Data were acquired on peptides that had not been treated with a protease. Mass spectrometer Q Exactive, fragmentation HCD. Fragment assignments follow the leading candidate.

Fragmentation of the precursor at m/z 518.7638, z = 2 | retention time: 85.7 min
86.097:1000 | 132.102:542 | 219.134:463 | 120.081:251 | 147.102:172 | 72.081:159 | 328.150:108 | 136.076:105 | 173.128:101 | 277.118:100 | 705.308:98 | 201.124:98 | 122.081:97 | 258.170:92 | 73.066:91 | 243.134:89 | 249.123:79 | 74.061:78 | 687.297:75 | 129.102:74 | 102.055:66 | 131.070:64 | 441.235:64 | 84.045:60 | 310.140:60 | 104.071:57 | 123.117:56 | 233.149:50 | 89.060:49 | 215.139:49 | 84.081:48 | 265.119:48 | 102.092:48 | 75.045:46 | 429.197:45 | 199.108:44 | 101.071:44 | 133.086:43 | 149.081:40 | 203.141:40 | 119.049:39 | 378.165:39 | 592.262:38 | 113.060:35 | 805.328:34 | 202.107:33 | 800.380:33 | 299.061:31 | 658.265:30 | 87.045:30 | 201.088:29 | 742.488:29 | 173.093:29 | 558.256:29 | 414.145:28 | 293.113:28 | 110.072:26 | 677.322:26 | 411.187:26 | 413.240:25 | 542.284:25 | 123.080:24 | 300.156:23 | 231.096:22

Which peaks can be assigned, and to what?
132.102	y1 +L
219.134	y2 +S
277.118	b2 +FE
378.165	b3 +T
705.308	b6 +PTE
201.124	y2-H2O
558.256	b5-H2O
687.297	b6-H2O
800.380	b7-H2O
249.123	a2
199.108	int(TP)
215.139	int(EI-CO)
231.096	int(ET)
243.134	int(EI)
300.156	int(TPT)
310.140	int(ETP-H2O)
328.150	int(ETP)
429.197	int(ETPT)
441.235	int(PTEI)
74.061	imm T
84.045	imm E-H2O
86.097	imm L/I
102.055	imm E
120.081	imm F

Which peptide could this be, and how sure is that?
  FETPTEISL (prob. 0.99)